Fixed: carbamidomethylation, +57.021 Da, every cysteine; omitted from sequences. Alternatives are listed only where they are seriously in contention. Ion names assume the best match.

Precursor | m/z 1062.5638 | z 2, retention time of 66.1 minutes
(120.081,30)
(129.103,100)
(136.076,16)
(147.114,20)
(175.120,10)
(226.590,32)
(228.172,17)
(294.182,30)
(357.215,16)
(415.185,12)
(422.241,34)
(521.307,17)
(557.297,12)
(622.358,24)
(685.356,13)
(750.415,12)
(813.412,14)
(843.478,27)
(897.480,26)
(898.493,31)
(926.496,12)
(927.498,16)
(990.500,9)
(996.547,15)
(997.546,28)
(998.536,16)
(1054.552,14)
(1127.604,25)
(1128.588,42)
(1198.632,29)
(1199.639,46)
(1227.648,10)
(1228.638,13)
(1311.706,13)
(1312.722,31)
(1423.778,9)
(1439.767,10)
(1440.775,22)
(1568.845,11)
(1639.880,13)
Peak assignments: 147.114 is y1 | 294.182 is y2 | 422.241 is y4 | 521.307 is y5 | 622.358 is y6 | 750.415 is y7 | 897.480 is y8 | 996.547 is y9 | 1127.604 is y10 | 1198.632 is y11 | 1311.706 is y12 | 1439.767 is y13 | 228.172 is b2 | 357.215 is b3 | 557.297 is b5 | 685.356 is b6 | 813.412 is b7 | 926.496 is b8 | 997.546 is b9 | 1128.588 is b10 | 1227.648 is b11 | 129.103 is y1-H2O | 120.081 is imm. F
Call: VKEEAQQLAMVFQTVGAFK, confident
Molecular formula: C96H154N24O28S; Calculated mass: 2123.1085 Da; Error: +2.1 ppm; Share of listed intensity explained: 63%; Backbone bonds with an ion: 15 of 18

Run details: The specimen is from Arabidopsis thaliana. Conditions of this sample: strain: Col-0; genotype: wild type; treatment: 15N metabolic labelling. The peptides result from digestion with trypsin. Acquisition details: instrument Orbitrap Exploris 240, fragmentation HCD.